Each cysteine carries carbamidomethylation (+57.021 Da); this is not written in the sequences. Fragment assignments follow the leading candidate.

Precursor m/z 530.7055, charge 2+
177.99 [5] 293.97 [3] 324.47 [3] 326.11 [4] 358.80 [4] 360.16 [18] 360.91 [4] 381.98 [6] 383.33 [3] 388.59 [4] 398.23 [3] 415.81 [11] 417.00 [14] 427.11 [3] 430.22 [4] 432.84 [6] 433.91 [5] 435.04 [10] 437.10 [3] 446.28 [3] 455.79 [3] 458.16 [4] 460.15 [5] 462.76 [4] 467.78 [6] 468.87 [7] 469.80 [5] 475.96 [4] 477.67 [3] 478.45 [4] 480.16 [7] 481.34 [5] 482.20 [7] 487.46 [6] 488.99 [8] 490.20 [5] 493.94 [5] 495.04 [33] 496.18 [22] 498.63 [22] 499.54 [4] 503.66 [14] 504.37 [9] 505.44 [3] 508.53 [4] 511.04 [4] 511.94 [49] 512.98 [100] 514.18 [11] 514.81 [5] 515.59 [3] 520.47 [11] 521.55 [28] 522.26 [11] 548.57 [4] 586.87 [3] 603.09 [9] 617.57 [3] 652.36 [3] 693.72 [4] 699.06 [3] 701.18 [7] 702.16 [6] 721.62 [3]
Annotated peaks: 360.16 = y(3); 488.99 = y(4); 603.09 = y(5); 458.16 = b(4); 701.18 = b(6); 521.55 = parent-H2O^2+
First choice: DENVNEPDE [fairly high, 90%]
Modified residues: none; Elemental formula: C41H61N11O22; Calculated mass: 1059.3993 Da; Bond coverage: 3 of 8; Observed mass: 1059.396 Da

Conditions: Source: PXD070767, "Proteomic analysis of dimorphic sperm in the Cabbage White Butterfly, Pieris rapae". The sample derives from Pieris rapae rapae. Sperm from ejaculatory duct separated by panning in PBS with protease inhibitor, pelleted; tryptic peptides on 50 cm PepMap C18, 240 min gradient, Orbitrap Fusion Lumos DDA positive mode, CID MS2; label-free quantification in Proteome Discoverer 2.4. Sample conditions: health: wild-caught adult male. enzyme=trypsin. The spectra come from Orbitrap Fusion Lumos, and fragmentation was by CID. Fragment m/z values are accurate only to about 0.5.